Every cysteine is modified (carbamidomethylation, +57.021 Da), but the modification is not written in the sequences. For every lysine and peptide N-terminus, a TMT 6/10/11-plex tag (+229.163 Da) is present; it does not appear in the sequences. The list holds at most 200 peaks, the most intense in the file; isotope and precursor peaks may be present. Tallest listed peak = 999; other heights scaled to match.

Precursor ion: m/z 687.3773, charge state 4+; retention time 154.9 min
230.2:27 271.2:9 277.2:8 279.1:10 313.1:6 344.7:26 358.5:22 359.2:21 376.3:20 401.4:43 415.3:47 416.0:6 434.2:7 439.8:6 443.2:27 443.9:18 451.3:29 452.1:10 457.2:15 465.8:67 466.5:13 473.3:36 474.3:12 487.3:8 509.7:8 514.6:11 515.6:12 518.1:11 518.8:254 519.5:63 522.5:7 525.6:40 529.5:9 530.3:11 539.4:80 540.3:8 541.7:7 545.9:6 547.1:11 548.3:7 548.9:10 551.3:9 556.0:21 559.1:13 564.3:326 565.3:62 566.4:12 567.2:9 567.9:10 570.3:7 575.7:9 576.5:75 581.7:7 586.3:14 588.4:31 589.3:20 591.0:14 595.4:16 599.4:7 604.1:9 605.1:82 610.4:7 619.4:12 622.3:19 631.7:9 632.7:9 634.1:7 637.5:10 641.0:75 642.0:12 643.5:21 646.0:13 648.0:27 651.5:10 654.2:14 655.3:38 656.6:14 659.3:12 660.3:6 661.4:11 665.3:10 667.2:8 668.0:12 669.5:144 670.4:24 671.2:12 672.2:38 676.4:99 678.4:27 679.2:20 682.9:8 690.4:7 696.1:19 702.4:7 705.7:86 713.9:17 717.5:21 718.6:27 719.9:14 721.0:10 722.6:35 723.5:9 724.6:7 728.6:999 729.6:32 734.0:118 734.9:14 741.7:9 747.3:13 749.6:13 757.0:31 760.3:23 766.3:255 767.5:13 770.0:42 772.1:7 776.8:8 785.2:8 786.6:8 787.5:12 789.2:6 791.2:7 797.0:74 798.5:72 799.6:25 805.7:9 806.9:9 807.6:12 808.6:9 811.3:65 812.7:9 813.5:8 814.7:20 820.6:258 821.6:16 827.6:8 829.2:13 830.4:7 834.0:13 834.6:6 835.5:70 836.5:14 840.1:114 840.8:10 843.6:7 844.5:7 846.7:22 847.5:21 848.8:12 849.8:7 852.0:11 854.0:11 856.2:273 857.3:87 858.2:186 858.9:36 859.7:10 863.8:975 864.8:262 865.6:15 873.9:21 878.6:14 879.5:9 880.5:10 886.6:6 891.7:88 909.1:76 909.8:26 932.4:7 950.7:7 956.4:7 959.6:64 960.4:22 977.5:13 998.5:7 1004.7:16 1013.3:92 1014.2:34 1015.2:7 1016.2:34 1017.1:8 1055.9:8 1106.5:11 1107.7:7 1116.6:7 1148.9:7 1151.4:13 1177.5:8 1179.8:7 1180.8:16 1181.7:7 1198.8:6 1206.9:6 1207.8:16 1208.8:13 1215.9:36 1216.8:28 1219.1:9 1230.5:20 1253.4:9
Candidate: EKLTFMEEEDKDLYIR
Certainty: secure
PTMs: only the fixed ones | Chemical formula: C115[13C]12H203N24[15N]3O37S | Monoisotopic mass: 2745.4868 Da | Precursor mass error: -2.4 ppm | Bonds covered: 14 of 15 | Neutral mass: 2745.480 Da | Order taken from the database: K11-D12
Peak annotations:
451.3	y3
564.3	y4
518.8	y6^2
641.0	y8^2
705.7	y9^2
770.0	y10^2
835.5	y11^2
909.1	y12^2
959.6	y13^2
1016.2	y14^2
359.2	b1
539.4	b5^2
605.1	b6^2
669.5	b7^2
734.0	b8^2
798.5	b9^2
856.2	b10^2
728.6	b12^3
766.3	b13^3
820.6	b14^3
858.2	b15^3
452.1	y3 isotope
565.3	y4 isotope

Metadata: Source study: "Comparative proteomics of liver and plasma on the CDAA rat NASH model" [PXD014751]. Sample from Rattus norvegicus. Experimental condition: strain: Han Wistar (RjHan:WI); time: 12 weeks on diet; diet: CDAA and CSAA animals mixed in one TMT plex. Digested with trypsin. Spectra were acquired by CID fragmentation; the instrument was Orbitrap Fusion Lumos. Fragment masses are of low resolution, good to about 0.5 m/z.